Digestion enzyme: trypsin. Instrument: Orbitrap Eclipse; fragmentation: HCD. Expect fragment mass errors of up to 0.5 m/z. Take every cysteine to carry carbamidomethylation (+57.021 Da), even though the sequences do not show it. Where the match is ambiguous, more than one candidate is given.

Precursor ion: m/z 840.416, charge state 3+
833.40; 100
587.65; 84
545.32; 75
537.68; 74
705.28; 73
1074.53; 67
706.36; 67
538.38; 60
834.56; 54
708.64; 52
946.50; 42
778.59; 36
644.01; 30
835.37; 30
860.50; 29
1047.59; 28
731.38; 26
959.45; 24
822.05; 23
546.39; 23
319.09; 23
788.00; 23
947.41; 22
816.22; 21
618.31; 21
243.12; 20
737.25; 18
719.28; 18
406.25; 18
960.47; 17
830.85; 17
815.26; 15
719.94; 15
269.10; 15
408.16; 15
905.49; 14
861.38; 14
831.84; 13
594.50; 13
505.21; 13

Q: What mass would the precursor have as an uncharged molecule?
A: Multiplying (m/z − 1.00728) by 3 gives a neutral mass of 2518.226 Da.

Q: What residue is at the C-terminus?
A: That is arginine (R).

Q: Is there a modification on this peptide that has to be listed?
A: No, there is none to report.

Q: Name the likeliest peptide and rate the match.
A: MHHVLLEVDVLEGTLQCPESGR
Confidence: near certain, 99%

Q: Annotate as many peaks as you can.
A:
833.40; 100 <y7>
587.65; 84 <b10 2+>
545.32; 75 <y5>
537.68; 74 <b9 2+>
705.28; 73 <y6>
1074.53; 67 <b9>
706.36; 67 <n/a>
538.38; 60 <n/a>
834.56; 54 <n/a>
708.64; 52 <b12 2+>
946.50; 42 <y8>
778.59; 36 <b14-H2O 2+>
644.01; 30 <b11 2+>
835.37; 30 <n/a>
860.50; 29 <b7>
1047.59; 28 <y9>
731.38; 26 <b6>
959.45; 24 <b8>
822.05; 23 <n/a>
546.39; 23 <y5 M+1>
319.09; 23 <y3>
788.00; 23 <n/a>
947.41; 22 <y8 M+1>
816.22; 21 <n/a>
618.31; 21 <b5>
243.12; 20 <n/a>
737.25; 18 <b13 2+>
719.28; 18 <n/a>
406.25; 18 <b3>
960.47; 17 <b8 M+1>
830.85; 17 <y15 2+>
815.26; 15 <y7-H2O>
719.94; 15 <n/a>
269.10; 15 <b2>
408.16; 15 <n/a>
905.49; 14 <n/a>
861.38; 14 <b7 M+1>
831.84; 13 <n/a>
594.50; 13 <n/a>
505.21; 13 <b4>

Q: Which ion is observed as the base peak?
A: Peak m/z 833.40 -> y7: the last 7 residues (QCPESGR), charge 1+.

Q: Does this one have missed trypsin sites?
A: Count: 0.

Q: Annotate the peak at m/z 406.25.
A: m/z 406.25 is identified as b3, representing the first 3 residues (MHH), charge 1+.

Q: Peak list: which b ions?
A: b2, b3, b4, b5, b6, b7, b8, b9, b10, b11, b12 and b13.